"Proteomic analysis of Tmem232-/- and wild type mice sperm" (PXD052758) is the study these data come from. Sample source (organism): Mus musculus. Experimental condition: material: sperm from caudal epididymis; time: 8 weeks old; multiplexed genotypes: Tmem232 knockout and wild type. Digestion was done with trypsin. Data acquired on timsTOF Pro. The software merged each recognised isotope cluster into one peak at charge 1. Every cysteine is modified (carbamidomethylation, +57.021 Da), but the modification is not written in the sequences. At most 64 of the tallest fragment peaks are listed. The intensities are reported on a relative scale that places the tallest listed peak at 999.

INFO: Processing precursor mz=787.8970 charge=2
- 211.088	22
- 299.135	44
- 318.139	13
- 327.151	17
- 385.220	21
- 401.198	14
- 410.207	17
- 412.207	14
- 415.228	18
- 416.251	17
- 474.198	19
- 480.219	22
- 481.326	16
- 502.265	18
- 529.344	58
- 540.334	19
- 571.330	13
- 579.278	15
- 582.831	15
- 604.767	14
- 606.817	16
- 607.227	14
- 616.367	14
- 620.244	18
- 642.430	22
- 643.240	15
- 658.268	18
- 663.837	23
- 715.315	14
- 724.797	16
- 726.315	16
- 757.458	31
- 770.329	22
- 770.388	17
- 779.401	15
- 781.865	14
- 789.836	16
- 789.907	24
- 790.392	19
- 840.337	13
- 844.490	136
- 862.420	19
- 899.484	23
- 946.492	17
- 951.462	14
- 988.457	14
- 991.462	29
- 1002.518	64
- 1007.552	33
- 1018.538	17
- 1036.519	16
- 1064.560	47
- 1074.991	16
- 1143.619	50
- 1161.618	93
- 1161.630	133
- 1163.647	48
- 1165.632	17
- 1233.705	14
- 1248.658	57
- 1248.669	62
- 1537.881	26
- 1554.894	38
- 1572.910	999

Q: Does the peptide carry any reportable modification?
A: No reportable modification.

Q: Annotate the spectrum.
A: 529.34 = y4, 642.43 = y5 +I, 757.46 = y6 +D, 844.49 = y7 +S, 1007.55 = y8 +Y, 1161.63 = y10 +PG, 1248.66 = y11 +S, 1143.62 = y10-H2O, 299.14 = a2

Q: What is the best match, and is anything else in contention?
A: YYSPGYSDILLQR
How sure: 0.99

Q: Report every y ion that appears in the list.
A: y4, y5, y6, y7, y8, y10 and y11.

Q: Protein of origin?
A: Sperm-associated antigen 6 (Spag6, Q3V0U9), residues 488 to 500.

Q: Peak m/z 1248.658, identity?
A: The annotation at m/z 1248.658 is y11, which stands for the last 11 residues (SPGYSDILLQR), charge 1+.

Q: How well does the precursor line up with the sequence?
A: The calculated m/z is 787.8961, so the error is +1.1 ppm.